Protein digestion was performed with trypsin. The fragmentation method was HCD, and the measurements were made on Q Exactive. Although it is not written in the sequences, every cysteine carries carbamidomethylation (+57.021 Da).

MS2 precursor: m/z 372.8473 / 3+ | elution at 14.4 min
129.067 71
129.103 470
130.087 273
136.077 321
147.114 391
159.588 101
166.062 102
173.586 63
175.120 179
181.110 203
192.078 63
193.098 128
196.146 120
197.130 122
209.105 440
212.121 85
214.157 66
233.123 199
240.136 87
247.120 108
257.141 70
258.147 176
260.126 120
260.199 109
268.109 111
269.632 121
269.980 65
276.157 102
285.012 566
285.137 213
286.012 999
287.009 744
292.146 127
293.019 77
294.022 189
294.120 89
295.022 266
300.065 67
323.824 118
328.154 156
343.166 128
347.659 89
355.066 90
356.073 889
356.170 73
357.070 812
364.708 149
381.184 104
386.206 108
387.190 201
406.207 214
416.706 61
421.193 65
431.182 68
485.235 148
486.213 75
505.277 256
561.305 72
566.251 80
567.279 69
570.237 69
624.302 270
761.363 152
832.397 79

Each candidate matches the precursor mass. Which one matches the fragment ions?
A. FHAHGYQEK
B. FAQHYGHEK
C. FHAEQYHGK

Option A.

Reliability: 99%
Fragment ions:
129.103: y1-H2O
130.087: y1-NH3
136.077: imm Y
147.114: y1
247.120: b4^2
257.141: a2
258.147: y2-H2O
276.157: y2
285.137: b2
323.824: y8^3
356.170: b3
381.184: y6^2
386.206: y3-H2O
387.190: y3-NH3
416.706: y7^2
421.193: b7^2
485.235: y8^2
486.213: HGYQ internal
567.279: y4
624.302: y5
761.363: y6
832.397: y7